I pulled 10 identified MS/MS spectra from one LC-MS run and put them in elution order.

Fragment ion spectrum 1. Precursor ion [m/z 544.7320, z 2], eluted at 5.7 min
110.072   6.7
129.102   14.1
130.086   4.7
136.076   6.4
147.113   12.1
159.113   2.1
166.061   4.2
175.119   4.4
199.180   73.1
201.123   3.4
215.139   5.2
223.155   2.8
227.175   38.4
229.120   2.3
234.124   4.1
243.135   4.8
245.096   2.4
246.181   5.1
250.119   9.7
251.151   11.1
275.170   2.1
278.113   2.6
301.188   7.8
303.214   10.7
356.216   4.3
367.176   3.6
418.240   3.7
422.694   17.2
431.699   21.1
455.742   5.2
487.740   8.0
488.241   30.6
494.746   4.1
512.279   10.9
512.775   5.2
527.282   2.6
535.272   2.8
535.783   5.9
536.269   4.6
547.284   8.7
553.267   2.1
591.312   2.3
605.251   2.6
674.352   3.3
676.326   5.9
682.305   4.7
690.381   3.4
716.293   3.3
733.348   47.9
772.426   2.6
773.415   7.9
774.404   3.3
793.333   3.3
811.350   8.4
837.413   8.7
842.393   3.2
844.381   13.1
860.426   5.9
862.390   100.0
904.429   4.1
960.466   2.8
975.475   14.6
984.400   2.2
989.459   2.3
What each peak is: y1-H2O at 129.10; y1-NH3 at 130.09; immonium Y at 136.08; y1 at 147.11; a2 at 250.12; y2 at 275.17; b2 at 278.11; y4 at 553.27; y5 at 682.31; y6-H2O at 793.33; y6 at 811.35
Best hit: NYEEDYQK [90%]
Neutral mass: 1087.449 Da; Order not fixed by the main ion series: N1-Y2, D5-Y6

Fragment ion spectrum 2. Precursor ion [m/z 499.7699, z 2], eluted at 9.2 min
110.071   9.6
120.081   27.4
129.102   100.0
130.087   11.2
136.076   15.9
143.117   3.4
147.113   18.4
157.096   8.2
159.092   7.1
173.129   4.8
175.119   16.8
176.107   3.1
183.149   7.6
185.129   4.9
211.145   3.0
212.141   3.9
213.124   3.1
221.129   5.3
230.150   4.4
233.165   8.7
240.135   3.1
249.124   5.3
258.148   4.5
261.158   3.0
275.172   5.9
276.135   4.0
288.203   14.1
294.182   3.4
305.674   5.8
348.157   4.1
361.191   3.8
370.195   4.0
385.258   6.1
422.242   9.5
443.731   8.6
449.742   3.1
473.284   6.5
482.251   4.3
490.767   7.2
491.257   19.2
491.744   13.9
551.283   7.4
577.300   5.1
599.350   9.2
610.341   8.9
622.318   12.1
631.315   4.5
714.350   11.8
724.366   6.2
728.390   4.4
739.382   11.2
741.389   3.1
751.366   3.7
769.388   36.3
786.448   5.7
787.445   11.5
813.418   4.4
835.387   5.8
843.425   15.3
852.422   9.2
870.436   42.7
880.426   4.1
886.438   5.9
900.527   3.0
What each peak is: immonium F at 120.08; y1-H2O at 129.10; y1-NH3 at 130.09; y1 at 147.11; b2-H2O at 212.14; b2-NH3 at 213.12; b2 at 230.15; y2-NH3 at 258.15; y2 at 275.17; int FAE at 348.16; y3 at 422.24; precursor-H2O 2+ at 490.77; precursor-NH3 2+ at 491.26; y4 at 551.28; b5 at 577.30; y5 at 622.32; b6 at 724.37; y6 at 769.39; b7 at 852.42; y7 at 870.44
Best hit: KTFAEFQK [99%]
Neutral mass: 997.525 Da; Order not fixed by the main ion series: none

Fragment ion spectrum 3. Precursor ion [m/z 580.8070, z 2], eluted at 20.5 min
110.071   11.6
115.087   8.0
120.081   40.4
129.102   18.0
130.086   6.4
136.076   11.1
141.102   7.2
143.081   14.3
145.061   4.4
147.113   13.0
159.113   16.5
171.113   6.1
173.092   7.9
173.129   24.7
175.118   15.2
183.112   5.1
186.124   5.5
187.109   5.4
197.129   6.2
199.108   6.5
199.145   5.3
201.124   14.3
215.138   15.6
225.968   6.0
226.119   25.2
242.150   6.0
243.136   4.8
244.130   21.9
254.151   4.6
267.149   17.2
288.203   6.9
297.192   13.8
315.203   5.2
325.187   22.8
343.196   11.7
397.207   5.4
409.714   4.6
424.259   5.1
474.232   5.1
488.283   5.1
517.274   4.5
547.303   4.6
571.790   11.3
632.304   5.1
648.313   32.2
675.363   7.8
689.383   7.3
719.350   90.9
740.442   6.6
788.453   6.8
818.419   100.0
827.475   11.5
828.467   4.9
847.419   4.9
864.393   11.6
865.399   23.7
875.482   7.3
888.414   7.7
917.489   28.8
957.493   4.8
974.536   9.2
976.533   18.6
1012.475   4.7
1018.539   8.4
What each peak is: a2 at 115.09; b2 at 143.08; int VA at 171.11; int AT at 173.09; int TV-CO at 173.13; y1 at 175.12; int TV-H2O at 183.11; int VV at 199.15; int TV at 201.12; b3-H2O at 226.12; b3 at 244.13; y2 at 288.20; a4 at 315.20; b4-H2O at 325.19; b4 at 343.20; y7 2+ at 409.71; b5-H2O at 424.26; y4 at 488.28; y5 at 648.31; y6 at 719.35; y7 at 818.42; y8 at 917.49; y9 at 1018.54
Best hit: AATVVAC[Carbamidomethyl]EALR [99%]
From protein: cAMP-dependent protein kinase type I-alpha regulatory subunit (prkar1aa, A0A8D3ATU0); Neutral mass: 1159.599 Da; Order not fixed by the main ion series: E8-A9

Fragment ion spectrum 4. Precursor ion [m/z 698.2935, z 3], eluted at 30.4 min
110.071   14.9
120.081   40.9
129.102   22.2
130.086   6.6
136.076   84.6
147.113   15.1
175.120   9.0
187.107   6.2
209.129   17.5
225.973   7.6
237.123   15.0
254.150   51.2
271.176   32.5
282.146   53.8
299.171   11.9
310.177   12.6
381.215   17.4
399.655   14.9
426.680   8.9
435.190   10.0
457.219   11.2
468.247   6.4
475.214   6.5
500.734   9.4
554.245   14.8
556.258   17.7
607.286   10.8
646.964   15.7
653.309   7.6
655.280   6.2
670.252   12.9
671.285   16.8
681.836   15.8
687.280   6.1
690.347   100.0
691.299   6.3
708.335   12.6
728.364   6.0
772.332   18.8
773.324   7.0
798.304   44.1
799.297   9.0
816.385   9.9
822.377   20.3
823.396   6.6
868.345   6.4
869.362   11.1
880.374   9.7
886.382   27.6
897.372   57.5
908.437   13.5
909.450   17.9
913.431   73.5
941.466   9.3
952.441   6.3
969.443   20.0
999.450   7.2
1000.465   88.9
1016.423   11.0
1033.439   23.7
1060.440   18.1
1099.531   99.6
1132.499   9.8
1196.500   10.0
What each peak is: immonium H at 110.07; immonium F at 120.08; immonium Y at 136.08; y1 at 175.12; b8 2+ at 399.66; y4 at 556.26; y5-CH4SO at 607.29; b7 at 670.25; y5 at 671.29; y6-CH4SO at 708.34; y6 at 772.33; b8 at 798.30; y7-CH4SO at 822.38; y7 at 886.38; b9 at 897.37; y8-CH4SO at 969.44; y8-NH3 at 1016.42; y8 at 1033.44; b10 at 1060.44; y9 at 1196.50
Best hit: GSHDTGDQVYFNTDFSM[Oxidation]R [99%]
Neutral mass: 2091.859 Da; Order not fixed by the main ion series: G1-D7, F15-M17

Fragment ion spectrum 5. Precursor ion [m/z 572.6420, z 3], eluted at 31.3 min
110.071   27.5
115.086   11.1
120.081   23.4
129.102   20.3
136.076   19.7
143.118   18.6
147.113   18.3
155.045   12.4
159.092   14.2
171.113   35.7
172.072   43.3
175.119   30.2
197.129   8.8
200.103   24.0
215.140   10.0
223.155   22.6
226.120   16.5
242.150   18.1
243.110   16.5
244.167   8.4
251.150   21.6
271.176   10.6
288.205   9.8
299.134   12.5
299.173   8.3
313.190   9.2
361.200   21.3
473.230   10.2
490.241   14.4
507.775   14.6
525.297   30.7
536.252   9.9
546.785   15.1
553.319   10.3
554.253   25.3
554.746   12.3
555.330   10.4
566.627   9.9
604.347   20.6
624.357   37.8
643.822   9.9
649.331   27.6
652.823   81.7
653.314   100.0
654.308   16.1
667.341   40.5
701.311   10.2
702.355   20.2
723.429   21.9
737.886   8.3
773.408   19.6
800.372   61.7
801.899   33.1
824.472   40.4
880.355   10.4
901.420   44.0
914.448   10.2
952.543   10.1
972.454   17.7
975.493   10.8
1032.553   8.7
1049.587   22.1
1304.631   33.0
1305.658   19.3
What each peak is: immonium H at 110.07; y1 at 175.12; a2 at 223.16; b2 at 251.15; y2-NH3 at 271.18; y2 at 288.21; int VAQ at 299.17; y9 2+ at 525.30; b5-H2O at 536.25; b10 2+ at 546.79; y4 at 553.32; b5 at 554.25; y5 at 624.36; b6-H2O at 649.33; b6 at 667.34; y6 at 723.43; y7 at 824.47; y8 at 952.54; b9-H2O at 975.49; y9-NH3 at 1032.55; y9 at 1049.59
Best hit: HITDSLPQTVAQHLR [99%]
Neutral mass: 1714.904 Da; Order not fixed by the main ion series: H1-I2, T3-S5, Q12-H13
Likely also present: GNATFYEWR (2+), giving b2 at 172.07; b3 at 243.11; y2 at 361.20; y3 at 490.24; y5 at 800.37; y6 at 901.42; y7 at 972.45

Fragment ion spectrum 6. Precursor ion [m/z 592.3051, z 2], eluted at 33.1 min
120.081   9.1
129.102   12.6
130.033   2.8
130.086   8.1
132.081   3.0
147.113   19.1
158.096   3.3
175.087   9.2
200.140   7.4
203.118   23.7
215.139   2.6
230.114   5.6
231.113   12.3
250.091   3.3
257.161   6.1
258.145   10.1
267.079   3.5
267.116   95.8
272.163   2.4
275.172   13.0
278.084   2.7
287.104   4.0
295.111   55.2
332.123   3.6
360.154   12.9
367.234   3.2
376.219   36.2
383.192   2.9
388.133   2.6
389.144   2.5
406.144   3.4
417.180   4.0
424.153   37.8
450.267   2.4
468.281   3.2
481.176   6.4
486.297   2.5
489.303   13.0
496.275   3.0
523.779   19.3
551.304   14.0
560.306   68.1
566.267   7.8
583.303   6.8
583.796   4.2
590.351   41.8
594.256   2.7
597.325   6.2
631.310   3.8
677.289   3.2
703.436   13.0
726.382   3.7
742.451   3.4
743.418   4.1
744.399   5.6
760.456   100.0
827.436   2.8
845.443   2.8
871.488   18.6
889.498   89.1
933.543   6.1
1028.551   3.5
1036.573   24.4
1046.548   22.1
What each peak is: immonium F at 120.08; y1-H2O at 129.10; y1-NH3 at 130.09; y1 at 147.11; int LT at 215.14; int TQ at 230.11; b2-CH4SO at 231.11; y2-H2O at 257.16; y2-NH3 at 258.15; a2 at 267.12; int GLT at 272.16; y2 at 275.17; b2 at 295.11; b3-CH4SO at 360.15; y3 at 376.22; b3-H2O at 406.14; b4-CH4SO at 417.18; b3 at 424.15; b4 at 481.18; y4 at 489.30; precursor-CH4SO 2+ at 560.31; a5 at 566.27; precursor-H2O 2+ at 583.30; precursor-NH3 2+ at 583.80; y5 at 590.35; b5 at 594.26; b6-CH4SO at 631.31; y6 at 703.44; y7-H2O at 742.45; y7 at 760.46; b8-CH4SO at 845.44; y8-H2O at 871.49; y8 at 889.50; y9 at 1036.57
Best hit: M[Oxidation]FEGLTLTQK [99%]
Neutral mass: 1182.596 Da; Order not fixed by the main ion series: none

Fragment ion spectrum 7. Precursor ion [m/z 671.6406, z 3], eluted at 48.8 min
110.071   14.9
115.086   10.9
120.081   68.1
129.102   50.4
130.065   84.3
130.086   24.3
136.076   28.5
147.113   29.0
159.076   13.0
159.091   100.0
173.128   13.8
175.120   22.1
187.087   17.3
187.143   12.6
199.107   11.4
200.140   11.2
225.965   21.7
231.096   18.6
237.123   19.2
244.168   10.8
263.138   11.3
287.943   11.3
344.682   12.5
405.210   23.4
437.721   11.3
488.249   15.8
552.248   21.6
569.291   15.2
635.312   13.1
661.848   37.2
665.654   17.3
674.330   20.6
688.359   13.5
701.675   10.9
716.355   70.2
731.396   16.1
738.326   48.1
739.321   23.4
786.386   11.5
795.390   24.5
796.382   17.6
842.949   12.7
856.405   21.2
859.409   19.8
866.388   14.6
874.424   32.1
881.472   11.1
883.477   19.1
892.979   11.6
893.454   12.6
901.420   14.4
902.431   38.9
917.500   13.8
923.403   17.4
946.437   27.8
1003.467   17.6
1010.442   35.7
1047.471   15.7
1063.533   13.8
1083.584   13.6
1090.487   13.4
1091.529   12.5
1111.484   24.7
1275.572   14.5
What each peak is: immonium F at 120.08; immonium W at 159.09; y1 at 175.12; y3 at 405.21; y4-CH4SO at 488.25; y4 at 552.25; b4 at 569.29; y5-CH4SO at 674.33; a5 at 688.36; b5 at 716.36; y5 at 738.33; y7-CH4SO at 859.41; y6 at 866.39; b6 at 902.43; y7 at 923.40; y8-CH4SO at 946.44; b7 at 1003.47; y8 at 1010.44; y9 at 1111.48; b10 at 1275.57
Best hit: RPEWFWTSGQWM[Oxidation]TER [99%]
Neutral mass: 2011.900 Da; Order not fixed by the main ion series: R1-W4, T13-E14

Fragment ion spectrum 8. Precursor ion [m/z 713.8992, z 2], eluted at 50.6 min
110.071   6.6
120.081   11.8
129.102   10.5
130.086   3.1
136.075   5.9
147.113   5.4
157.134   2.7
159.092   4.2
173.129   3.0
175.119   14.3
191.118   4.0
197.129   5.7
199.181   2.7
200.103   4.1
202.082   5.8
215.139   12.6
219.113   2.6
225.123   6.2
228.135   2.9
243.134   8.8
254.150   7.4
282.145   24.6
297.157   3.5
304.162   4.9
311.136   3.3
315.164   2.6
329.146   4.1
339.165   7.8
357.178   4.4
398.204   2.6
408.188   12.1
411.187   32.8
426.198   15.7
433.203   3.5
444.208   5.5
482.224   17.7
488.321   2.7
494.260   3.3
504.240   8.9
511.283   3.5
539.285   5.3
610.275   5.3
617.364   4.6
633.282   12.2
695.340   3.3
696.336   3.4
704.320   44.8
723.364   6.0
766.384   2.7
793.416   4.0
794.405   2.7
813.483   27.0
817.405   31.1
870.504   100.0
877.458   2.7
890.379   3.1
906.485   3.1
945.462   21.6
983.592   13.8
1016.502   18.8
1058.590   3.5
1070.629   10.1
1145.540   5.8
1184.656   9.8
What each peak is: y1 at 175.12; a2 at 215.14; b2-H2O at 225.12; b2 at 243.13; int GPV at 254.15; int LNS-H2O at 297.16; int LNS at 315.16; b3-H2O at 339.17; b3 at 357.18; b4-H2O at 426.20; b4 at 444.21; y4 at 488.32; b5-H2O at 539.29; y5 at 617.36; b8-NH3 at 793.42; y7 at 813.48; y8 at 870.50; y9 at 983.59; y10 at 1070.63; y11 at 1184.66
Best hit: ELNSIGPVELTVR [99%]
Neutral mass: 1425.784 Da; Order not fixed by the main ion series: E1-L2, P7-V8, L10-V12

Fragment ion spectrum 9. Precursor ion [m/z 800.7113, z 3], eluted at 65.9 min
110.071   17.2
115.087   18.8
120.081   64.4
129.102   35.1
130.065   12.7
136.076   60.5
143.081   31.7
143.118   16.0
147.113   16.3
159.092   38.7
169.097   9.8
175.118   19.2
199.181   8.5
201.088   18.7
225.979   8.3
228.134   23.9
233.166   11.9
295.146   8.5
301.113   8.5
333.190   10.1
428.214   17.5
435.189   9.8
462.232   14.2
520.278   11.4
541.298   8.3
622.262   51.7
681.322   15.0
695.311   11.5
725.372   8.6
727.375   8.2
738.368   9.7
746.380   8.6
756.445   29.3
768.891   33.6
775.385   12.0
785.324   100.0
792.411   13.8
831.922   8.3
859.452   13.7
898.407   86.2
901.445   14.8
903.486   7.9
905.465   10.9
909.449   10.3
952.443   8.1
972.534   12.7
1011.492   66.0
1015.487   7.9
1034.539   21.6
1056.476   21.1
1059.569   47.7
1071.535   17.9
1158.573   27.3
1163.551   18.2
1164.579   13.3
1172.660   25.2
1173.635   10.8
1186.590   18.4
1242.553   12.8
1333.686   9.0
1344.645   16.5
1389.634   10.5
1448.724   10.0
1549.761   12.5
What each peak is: immonium F at 120.08; immonium Y at 136.08; immonium W at 159.09; y1 at 175.12; y3 at 333.19; y4 at 462.23; b4 at 520.28; y5 at 622.26; b10 2+ at 695.31; b6 at 746.38; y6 at 785.32; y7 at 898.41; b7 at 909.45; y8 at 1011.49; b8 at 1056.48; y9 at 1158.57; b9 at 1242.55; y10 at 1344.65; b10 at 1389.63
Best hit: LKDYPEYM[Oxidation]WFLLYC[Carbamidomethyl]EGTR [90%]
From protein: Phospholipid/glycerol acyltransferase domain-containing protein (agpat3, A0A8D3D3A0); Neutral mass: 2399.112 Da; Order not fixed by the main ion series: L1-Y4, P5-E6, G16-T17

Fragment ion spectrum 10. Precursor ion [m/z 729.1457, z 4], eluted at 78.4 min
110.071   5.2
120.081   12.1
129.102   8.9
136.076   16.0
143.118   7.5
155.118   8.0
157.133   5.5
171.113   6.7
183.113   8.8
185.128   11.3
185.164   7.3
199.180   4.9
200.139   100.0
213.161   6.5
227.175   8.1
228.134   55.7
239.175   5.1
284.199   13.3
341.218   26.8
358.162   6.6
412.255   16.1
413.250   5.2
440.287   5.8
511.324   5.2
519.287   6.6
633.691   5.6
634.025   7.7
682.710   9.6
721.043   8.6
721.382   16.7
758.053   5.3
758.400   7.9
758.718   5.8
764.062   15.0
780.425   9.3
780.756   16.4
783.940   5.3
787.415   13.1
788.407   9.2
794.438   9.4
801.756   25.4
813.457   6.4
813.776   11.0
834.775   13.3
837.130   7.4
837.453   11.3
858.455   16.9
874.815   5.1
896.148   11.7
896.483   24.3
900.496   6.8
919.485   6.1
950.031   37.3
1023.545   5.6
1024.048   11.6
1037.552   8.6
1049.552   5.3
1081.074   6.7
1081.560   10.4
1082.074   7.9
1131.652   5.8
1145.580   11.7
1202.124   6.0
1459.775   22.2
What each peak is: immonium H at 110.07; int AV-CO at 143.12; int LA-CO at 157.13; int AV at 171.11; int LA at 185.13; int VL-CO at 185.16; int IL-CO at 199.18; a2 at 200.14; int VL at 213.16; int IL at 227.18; b2 at 228.13; int LAV at 284.20; b3 at 341.22; int LED at 358.16; b4 at 412.26; int PTLK at 440.29; b5 at 511.32; y8 2+ at 519.29; y16 3+ at 633.69; y16 3+ isotope at 634.03; y18 3+ at 721.04; y12-H2O 2+ at 721.38; y19 3+ at 764.06; y6 at 787.42; y13 2+ at 794.44; y20 3+ at 801.76; y21 3+ at 834.78; y22 3+ at 858.46; y23 3+ at 896.15; y23 3+ isotope at 896.48; y7 at 900.50; y16 2+ at 950.03; y17 2+ at 1023.55; y17 2+ isotope at 1024.05; y8 at 1037.55; y19 2+ at 1145.58; y20 2+ at 1202.12; y12 at 1459.78
Best hit: NILAVLEDM[Oxidation]PTLKPPIDHLC[Carbamidomethyl]ELLPR [99%]
Neutral mass: 2912.554 Da; Order not fixed by the main ion series: N1-I2, P10-L12, P14-D17, C20-R25

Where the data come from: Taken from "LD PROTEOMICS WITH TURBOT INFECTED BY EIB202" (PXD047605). Species of origin: Scophthalmus maximus. The sample: material: liver lipid droplets; time: 48 hours post-injection; treatment: PBS injection (control). Protease: trypsin. Instrument and fragmentation method: Q Exactive HF, HCD.